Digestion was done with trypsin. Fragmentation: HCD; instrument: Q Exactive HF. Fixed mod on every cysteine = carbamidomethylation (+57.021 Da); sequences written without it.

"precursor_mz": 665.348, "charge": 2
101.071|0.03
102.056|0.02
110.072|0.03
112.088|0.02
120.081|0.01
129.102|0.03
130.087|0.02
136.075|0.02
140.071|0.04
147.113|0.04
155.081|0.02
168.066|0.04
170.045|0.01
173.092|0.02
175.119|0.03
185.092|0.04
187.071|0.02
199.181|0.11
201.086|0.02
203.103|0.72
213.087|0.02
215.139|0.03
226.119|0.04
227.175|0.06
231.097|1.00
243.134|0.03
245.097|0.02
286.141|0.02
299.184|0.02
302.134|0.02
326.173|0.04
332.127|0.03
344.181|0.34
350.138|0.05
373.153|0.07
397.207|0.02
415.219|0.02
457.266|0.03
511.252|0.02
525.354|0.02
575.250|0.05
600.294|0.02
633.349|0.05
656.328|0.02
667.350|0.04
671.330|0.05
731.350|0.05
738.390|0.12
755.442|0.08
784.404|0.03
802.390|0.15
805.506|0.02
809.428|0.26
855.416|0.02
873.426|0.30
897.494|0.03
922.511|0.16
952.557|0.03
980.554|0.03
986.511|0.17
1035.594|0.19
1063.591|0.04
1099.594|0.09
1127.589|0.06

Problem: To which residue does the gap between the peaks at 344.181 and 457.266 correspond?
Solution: The gap is 113.085, which matches leucine or isoleucine (L/I), residue mass 113.084.

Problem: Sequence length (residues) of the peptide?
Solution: 12 residues.

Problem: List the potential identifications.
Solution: {"TELLAARPQM[Oxidation]PS": "99%"}

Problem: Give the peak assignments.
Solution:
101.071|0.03 [Q immonium]
102.056|0.02 [E immonium]
110.072|0.03 [?]
112.088|0.02 [R-NH3 immonium]
120.081|0.01 [?]
129.102|0.03 [?]
130.087|0.02 [?]
136.075|0.02 [?]
140.071|0.04 [?]
147.113|0.04 [?]
155.081|0.02 [?]
168.066|0.04 [?]
170.045|0.01 [?]
173.092|0.02 [?]
175.119|0.03 [?]
185.092|0.04 [y2-H2O]
187.071|0.02 [?]
199.181|0.11 [internal LL-CO]
201.086|0.02 [?]
203.103|0.72 [y2]
213.087|0.02 [b2-H2O]
215.139|0.03 [internal EL-CO]
226.119|0.04 [internal PQ]
227.175|0.06 [internal LL]
231.097|1.00 [b2]
243.134|0.03 [internal EL]
245.097|0.02 [internal M[Oxidation]P]
286.141|0.02 [y3-CH4SO]
299.184|0.02 [internal AAR]
302.134|0.02 [?]
326.173|0.04 [b3-H2O]
332.127|0.03 [y3-H2O]
344.181|0.34 [b3]
350.138|0.05 [y3]
373.153|0.07 [internal PQM[Oxidation]]
397.207|0.02 [?]
415.219|0.02 [?]
457.266|0.03 [b4]
511.252|0.02 [y5-CH4SO]
525.354|0.02 [?]
575.250|0.05 [y5]
600.294|0.02 [?]
633.349|0.05 [parent-CH4SO²⁺]
656.328|0.02 [?]
667.350|0.04 [y6-CH4SO]
671.330|0.05 [?]
731.350|0.05 [y6]
738.390|0.12 [y7-CH4SO]
755.442|0.08 [b7]
784.404|0.03 [?]
802.390|0.15 [y7]
805.506|0.02 [?]
809.428|0.26 [y8-CH4SO]
855.416|0.02 [y8-H2O]
873.426|0.30 [y8]
897.494|0.03 [?]
922.511|0.16 [y9-CH4SO]
952.557|0.03 [a9]
980.554|0.03 [b9]
986.511|0.17 [y9]
1035.594|0.19 [y10-CH4SO]
1063.591|0.04 [b10-CH4SO]
1099.594|0.09 [y10]
1127.589|0.06 [b10]

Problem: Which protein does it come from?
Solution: Vitellogenin-3 (vit-3, Q9N4J2, Caenorhabditis elegans), residues 1127 to 1138 (other genes whose proteins hold it: 2).

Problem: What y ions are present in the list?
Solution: y2, y3, y5, y6, y7, y8, y9 and y10.